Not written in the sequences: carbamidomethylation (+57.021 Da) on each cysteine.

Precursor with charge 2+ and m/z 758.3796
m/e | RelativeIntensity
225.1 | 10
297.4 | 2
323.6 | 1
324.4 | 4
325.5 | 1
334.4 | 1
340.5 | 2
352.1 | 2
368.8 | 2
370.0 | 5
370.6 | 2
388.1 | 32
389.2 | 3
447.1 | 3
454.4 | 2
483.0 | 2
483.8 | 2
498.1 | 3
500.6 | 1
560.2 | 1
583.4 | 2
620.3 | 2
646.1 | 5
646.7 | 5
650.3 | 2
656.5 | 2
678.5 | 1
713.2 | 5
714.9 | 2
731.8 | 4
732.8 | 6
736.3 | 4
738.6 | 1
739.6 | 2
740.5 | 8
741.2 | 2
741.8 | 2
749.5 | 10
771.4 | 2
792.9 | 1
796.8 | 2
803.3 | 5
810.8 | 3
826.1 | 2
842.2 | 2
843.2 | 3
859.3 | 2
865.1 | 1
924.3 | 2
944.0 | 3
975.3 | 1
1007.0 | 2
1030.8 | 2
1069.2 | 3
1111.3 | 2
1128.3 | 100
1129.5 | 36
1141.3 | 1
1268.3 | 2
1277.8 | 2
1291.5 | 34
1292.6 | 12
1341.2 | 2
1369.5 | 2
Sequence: SHYPIDENIAQTK
Estimated probability: 99%
Modified residues: none | Elemental formula: C66H102N18O23 | Theoretical neutral mass: 1514.7365 Da | Share of listed intensity explained: 70% | Backbone bonds with an ion: 5 of 12 | Protein match: Fructose-bisphosphate aldolase (C8U37_11733, A0A2T5IF45) | Position in protein: 110-122 | Precursor neutral mass: 1514.745 Da | Order taken from the database: P4-D6, E7-I9, A10-K13
Interpreted peaks: 225.1 = b2 | 370.0 = b3-H2O | 388.1 = b3 | 389.2 = b3+i | 447.1 = y4 | 713.2 = b6 | 714.9 = y12²⁺ | 749.5 = prec-H2O²⁺ | 803.3 = y7 | 1069.2 = b9 | 1128.3 = y10 | 1129.5 = y10+i | 1291.5 = y11 | 1292.6 = y11+i

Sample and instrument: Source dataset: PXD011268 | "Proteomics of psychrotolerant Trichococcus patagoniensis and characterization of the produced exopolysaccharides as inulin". Sampled organism(s): Trichococcus patagoniensis. Sample conditions: strain: DSM 18806T; material: cells; treatment: growth at 0 °C; extract: French press lysate, in-gel tryptic digest; fraction: gel slice d. Protease used: trypsin. Peptides were fragmented with CID and the spectra were recorded on LTQ Orbitrap. Low-resolution MS/MS; allow 0.5 m/z on fragment masses.